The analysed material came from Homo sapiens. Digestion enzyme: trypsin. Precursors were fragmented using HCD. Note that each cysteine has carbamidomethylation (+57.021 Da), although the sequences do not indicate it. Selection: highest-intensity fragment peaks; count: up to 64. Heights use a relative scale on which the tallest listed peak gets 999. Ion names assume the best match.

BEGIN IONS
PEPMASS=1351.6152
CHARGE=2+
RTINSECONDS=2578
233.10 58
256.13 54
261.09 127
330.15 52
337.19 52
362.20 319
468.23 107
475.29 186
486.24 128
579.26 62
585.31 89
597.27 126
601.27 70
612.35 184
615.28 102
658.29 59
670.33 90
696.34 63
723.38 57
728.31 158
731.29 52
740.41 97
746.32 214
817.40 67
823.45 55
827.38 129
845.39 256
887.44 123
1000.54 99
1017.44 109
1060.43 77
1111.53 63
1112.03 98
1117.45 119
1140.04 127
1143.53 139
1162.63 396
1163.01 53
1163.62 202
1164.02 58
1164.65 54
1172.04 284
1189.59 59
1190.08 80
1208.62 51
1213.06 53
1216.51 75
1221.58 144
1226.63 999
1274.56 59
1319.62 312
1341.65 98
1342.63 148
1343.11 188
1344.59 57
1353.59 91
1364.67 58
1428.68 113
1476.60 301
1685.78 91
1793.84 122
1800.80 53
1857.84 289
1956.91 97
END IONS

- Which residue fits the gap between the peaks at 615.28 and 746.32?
  A difference of 131.04 is observed; it matches methionine (M), residue mass 131.04.

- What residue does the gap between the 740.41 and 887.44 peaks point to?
  Gap of 147.03 observed, consistent with residue mass 147.04 for methionine (M) with oxidation.

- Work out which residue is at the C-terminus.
  Lysine (K)

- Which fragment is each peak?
  362.20: y4
475.29: y5
612.35: y6
740.41: y7
887.44: y8
1000.54: y9
1226.63: y11
1341.65: y12
1428.68: y13
1685.78: y15
1857.84: y17
1956.91: y18
1143.53: y21++
1172.04: y22++
1221.58: y23++
261.09: b2
615.28: b6
746.32: b7
845.39: b8
1017.44: b10
1476.60: b14
723.38: y7-NH3
823.45: y8-CH4SO
1162.63: y11-CH4SO
1208.62: y11-H2O
1793.84: y17-CH4SO
1111.53: y21-CH4SO++
1140.04: y22-CH4SO++
1213.06: y23-NH3++
597.27: b6-H2O
728.31: b7-H2O
827.38: b8-H2O
233.10: a2
817.40: a8
1319.62: prec-CH4SO++
1343.11: prec-NH3++
256.13: int GPT
330.15: int PTM
486.24: int PTMVG
601.27: int PTMVGD
1112.03: y21-CH4SO++ M+1

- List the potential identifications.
  MEVGPTMVGDEQSDPELM(+15.99)QHLGASK
Match confidence: secure, 99%

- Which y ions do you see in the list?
  y4, y5, y6, y7, y8, y9, y11, y12, y13, y15, y17, y18, y21, y22 and y23.

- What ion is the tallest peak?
  The ion y11 accounts for m/z 1226.63: the last 11 residues (PELMQHLGASK), charge 1+.

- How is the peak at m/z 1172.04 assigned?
  The ion y22++ gives the peak at m/z 1172.04; it corresponds to the last 22 residues (GPTMVGDEQSDPELMQHLGASK), charge 2+.

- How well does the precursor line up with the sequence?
  By calculation the m/z is 1351.6090, which means an error of +4.6 ppm.